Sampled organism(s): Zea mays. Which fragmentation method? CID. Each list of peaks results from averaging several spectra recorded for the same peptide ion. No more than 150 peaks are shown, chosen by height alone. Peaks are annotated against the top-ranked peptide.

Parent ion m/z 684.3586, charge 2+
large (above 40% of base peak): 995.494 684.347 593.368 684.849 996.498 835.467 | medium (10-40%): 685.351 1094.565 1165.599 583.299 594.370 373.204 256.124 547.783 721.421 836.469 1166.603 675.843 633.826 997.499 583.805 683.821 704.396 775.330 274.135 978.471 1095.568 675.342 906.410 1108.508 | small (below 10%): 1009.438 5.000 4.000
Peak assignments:
y5: 593.368
y6: 721.421
y7: 835.467
y8: 995.494
y9: 1094.565
y9^2: 547.783
y10: 1165.599
y10^2: 583.299
y11^2: 633.826
b3: 274.135
b4: 373.204
b7: 775.330
b9: 1009.438
b10: 1108.508
y6-NH3: 704.396
y8-NH3: 978.471
b3-H2O: 256.124
precursor-H2O^2: 675.342
precursor^2: 684.347
y10^2 M+1: 583.805
y5 M+1: 594.370
precursor-H2O^2 M+1: 675.843
precursor^2 M+1: 684.849
precursor^2 M+2: 685.351
y7 M+1: 836.469
y8 M+1: 996.498
y8 M+2: 997.499
y9 M+1: 1095.568
y10 M+1: 1166.603
Possible sequences: {"TTAVC[+57.0215]NQPHVIK": "firm, 99%"}
Mods: carbamidomethylation on C5 | Molecular formula: C58H98N18O18S | Calculated monoisotopic mass: 1366.7027 Da | Intensity explained: 97% | Bond coverage: 9 of 11 | Order not fixed by the main ion series: P8-H9, I11-K12